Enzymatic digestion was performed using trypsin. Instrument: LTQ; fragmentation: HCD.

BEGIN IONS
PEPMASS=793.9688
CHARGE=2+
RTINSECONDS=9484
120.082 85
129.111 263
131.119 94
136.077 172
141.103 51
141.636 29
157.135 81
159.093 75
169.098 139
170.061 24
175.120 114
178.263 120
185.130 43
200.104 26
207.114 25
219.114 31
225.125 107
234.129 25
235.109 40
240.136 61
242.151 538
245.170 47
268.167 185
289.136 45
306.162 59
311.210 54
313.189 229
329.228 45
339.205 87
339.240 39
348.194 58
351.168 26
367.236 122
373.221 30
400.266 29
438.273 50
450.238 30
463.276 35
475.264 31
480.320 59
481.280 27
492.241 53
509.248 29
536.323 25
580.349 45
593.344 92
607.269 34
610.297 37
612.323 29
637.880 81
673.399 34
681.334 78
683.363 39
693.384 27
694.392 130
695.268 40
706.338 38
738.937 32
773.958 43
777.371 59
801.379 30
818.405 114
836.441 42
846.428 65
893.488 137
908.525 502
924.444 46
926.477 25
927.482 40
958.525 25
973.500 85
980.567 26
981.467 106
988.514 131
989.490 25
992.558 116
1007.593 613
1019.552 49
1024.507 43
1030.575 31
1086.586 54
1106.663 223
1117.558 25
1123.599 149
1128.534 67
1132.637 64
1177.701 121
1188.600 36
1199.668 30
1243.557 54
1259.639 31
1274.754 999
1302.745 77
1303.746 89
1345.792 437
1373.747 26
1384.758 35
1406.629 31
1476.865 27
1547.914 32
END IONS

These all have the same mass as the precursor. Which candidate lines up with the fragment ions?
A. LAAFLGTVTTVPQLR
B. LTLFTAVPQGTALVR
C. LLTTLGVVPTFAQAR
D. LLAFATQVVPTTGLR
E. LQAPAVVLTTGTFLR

Candidate E.

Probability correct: 99%
Peaks accounted for: 175.120 -> y1 +R; 536.323 -> y4 +TFL; 593.344 -> y5 +G; 694.392 -> y6 +T; 908.525 -> y8 +LT; 1007.593 -> y9 +V; 1106.663 -> y10 +V; 1177.701 -> y11 +A; 1274.754 -> y12 +P; 637.880 -> y12 2+; 1345.792 -> y13 +A; 673.399 -> y13 2+; 242.151 -> b2 +LQ; 313.189 -> b3 +A; 481.280 -> b5 +PA; 580.349 -> b6 +V; 225.125 -> b2-NH3; 141.103 -> AP-CO internal; 169.098 -> AP internal; 200.104 -> QA internal; 240.136 -> APA internal; 268.167 -> PAV internal; 339.205 -> APAV internal; 367.236 -> PAVV internal; 480.320 -> PAVVL internal; 120.082 -> immonium F